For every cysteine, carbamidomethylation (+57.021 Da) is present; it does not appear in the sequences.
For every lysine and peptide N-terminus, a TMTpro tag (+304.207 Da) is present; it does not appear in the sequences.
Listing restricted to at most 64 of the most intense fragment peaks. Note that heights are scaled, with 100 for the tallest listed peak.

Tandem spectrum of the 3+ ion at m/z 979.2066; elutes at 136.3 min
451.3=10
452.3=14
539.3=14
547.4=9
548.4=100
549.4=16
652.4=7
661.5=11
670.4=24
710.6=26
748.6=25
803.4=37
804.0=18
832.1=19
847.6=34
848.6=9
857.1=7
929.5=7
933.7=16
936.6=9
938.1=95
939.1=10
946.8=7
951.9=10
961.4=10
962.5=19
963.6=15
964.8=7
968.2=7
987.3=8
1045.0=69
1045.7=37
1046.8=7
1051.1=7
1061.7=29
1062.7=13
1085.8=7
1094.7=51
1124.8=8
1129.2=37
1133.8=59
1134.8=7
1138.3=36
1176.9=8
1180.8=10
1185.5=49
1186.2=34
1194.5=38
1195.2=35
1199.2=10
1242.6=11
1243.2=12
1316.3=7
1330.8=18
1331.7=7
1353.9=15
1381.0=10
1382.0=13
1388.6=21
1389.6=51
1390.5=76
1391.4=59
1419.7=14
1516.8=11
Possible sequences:
#1 FSM(ox)PGFKGEGPDVDVSLPK 50%
#2 FSMP(ox)GFKGEGPDVDVSLPK 50%
Source protein: Neuroblast differentiation-associated protein AHNAK (AHNAK, Q09666)
Residues: 4788-4806
Protein's organism: Homo sapiens
Assigned peaks for the first candidate: 451.3 -> y1 | 452.3 -> b1 | 539.3 -> b2 | 548.4 -> y2 | 549.4 -> y2+i | 661.5 -> y3 | 710.6 -> b7^2 | 748.6 -> y4 | 803.4 -> b9^2 | 832.1 -> b10^2 | 847.6 -> y5 | 848.6 -> y5+i | 938.1 -> b12^2 | 962.5 -> y6 | 963.6 -> y6+i | 1045.0 -> b14^2 | 1061.7 -> y7 | 1062.7 -> y7+i | 1085.8 -> b15-18^2 | 1094.7 -> b15^2 | 1129.2 -> b16-18^2 | 1138.3 -> b16^2 | 1194.5 -> b17^2 | 1199.2 -> y17^2 | 1242.6 -> y18^2 | 1330.8 -> y10 | 1331.7 -> y10+i | 1419.7 -> b7 | 1516.8 -> y12

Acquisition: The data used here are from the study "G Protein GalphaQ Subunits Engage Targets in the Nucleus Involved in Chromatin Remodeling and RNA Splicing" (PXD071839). This one is from Homo sapiens. Recorded for this sample: strain: HEK293A; material: cells; extract: streptavidin pulldown of biotinylated proteins; multiplexed conditions: Galphaq(Q209L)-TurboID, Galphaq(wild type)-TurboID, TurboID-CaaX control. Protease used: trypsin. Acquired on Orbitrap Fusion with CID. The fragment scans are low resolution (about ±0.5 m/z).